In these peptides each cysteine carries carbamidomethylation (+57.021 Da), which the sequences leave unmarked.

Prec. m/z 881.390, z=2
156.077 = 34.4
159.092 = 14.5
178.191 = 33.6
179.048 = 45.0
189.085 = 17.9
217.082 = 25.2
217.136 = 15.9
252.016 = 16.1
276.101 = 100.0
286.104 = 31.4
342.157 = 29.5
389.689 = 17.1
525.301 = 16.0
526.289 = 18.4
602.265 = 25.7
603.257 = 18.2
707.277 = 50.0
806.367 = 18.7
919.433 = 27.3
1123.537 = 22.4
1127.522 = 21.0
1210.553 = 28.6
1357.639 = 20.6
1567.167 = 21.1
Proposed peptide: TDSTFSGFLVYSDWH
Certainty: secure
Lower-ranked matches: n/a
Molecular formula: C82H108N18O26; Bonds covered: 8 of 14; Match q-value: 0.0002; Neutral mass: 1760.765 Da; Cleavage: one end was not made by the enzyme; Residues whose order the peaks leave open: T1-D2, S3-T4, G7-F8, L9-V10, Y11-D13
Peaks accounted for: 156.077 = y1 | 159.092 = immonium W | 189.085 = a2 | 217.082 = b2 | 286.104 = b3-H2O | 342.157 = y2 | 707.277 = y5 | 919.433 = y7 | 1123.537 = y9 | 1210.553 = y10 | 1357.639 = y11

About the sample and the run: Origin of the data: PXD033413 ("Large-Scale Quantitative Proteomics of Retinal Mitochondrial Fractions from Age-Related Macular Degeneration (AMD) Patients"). Derived from Homo sapiens. Sample details: material: retinal pigment epithelium, organelle-enriched fraction; clinical group: early AMD (Minnesota Grading System stage 2). Peptides were produced with trypsin as the protease. Which instrument? Orbitrap Fusion Lumos.